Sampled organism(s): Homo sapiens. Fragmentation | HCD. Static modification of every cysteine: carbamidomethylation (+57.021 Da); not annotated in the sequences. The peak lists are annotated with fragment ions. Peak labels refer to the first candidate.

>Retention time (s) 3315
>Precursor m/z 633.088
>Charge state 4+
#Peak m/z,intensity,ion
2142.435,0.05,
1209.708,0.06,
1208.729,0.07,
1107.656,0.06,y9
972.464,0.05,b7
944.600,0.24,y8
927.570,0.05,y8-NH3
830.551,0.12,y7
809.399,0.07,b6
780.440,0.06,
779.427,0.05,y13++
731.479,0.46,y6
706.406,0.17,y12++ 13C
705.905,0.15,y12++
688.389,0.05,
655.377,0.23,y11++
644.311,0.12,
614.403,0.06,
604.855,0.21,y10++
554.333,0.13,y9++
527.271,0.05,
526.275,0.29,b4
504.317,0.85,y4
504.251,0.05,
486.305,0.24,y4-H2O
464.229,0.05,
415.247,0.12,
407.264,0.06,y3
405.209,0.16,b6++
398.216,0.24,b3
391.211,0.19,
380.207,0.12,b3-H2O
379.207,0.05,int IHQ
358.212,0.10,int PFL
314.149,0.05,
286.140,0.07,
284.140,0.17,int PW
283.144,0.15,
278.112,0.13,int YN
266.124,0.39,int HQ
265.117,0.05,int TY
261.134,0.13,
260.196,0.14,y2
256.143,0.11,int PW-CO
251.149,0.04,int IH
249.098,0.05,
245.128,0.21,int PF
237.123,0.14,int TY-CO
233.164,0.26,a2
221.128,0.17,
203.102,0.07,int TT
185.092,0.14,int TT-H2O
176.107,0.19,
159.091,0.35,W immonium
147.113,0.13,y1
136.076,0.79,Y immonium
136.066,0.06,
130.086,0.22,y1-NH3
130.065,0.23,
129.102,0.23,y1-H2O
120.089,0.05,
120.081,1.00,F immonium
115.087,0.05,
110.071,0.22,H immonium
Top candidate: FIHQPWYFTTTYNVVKPFLK (prob. 99%)
PTMs: none
Calculated mass: 2528.3256 Da
Cleavages seen: 15 of 19
Protein match: Retinaldehyde-binding protein 1 (RLBP1, P12271)
Residues: 240-259
Order not shown by the fragments: F1-H3, P5-W6, V15-K16